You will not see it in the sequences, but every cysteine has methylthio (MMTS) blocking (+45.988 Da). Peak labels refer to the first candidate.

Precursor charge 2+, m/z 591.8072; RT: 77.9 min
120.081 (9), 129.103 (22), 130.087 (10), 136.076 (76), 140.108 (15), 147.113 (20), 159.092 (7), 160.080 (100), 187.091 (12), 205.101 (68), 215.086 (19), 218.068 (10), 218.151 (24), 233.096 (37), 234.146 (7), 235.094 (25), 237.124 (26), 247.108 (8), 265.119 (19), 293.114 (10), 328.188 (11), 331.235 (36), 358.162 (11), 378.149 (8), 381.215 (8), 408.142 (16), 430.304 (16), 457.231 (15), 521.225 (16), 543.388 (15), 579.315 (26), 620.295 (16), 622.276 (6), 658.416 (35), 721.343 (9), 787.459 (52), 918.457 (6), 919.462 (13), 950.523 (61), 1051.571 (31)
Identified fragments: 147.113 = y1, 218.151 = y2, 331.235 = y3, 430.304 = y4, 543.388 = y5, 658.416 = y6, 787.459 = y7, 950.523 = y8, 1051.571 = y9, 233.096 = b2, 129.103 = y1-H2O, 130.087 = y1-NH3, 215.086 = b2-H2O, 378.149 = b3-H2O, 205.101 = a2, 237.124 = internal-TY-CO, 247.108 = internal-TY-H2O, 265.119 = internal-TY, 293.114 = internal-YE, 328.188 = internal-DLV, 358.162 = internal-EDL, 408.142 = internal-YED, 457.231 = internal-EDLV, 521.225 = internal-YEDL, 136.076 = immonium Y
Call: MTYEDLVIAK
Certainty: firm, 99%
Calculated mass: 1181.6002 Da | Matched intensity: 71% | Measured neutral mass: 1181.600 Da

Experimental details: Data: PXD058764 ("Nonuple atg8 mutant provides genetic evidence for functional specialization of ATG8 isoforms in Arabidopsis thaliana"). In terms of species, the sample is from Arabidopsis thaliana. Recorded for this sample: strain: Col-0; material: seedlings, 7-day-old; extract: streptavidin pull-down of biotinylated proteins, on-bead trypsin digest. Cleaved with trypsin. Instrument and fragmentation method: Orbitrap Exploris 480, HCD.